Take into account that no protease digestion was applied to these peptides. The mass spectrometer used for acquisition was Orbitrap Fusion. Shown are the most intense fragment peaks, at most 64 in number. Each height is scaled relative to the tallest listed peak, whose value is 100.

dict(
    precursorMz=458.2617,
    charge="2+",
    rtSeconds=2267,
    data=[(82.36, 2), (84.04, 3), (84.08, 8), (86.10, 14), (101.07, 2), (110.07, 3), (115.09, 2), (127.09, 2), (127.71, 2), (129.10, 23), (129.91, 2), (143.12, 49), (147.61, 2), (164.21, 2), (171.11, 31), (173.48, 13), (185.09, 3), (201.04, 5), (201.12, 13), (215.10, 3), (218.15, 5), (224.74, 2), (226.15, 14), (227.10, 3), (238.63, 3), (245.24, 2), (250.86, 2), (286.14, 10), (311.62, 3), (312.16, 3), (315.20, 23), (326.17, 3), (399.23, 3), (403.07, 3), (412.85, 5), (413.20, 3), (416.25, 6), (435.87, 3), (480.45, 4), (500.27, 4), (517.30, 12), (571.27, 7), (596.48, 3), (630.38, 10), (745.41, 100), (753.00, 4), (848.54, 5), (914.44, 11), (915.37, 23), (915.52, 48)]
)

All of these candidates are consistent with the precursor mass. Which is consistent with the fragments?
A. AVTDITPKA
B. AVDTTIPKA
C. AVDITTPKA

C

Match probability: 0.99
Explained peaks: 84.08 = imm. K-NH3; 86.10 = imm. L/I; 143.12 = a_2; 171.11 = b_2; 201.12 = y_2-NH3; 215.10 = internal VD; 218.15 = y_2; 226.15 = internal PK; 286.14 = b_3; 315.20 = y_3; 399.23 = b_4; 416.25 = y_4; 500.27 = b_5; 517.30 = y_5; 630.38 = y_6; 745.41 = y_7; 915.52 = prec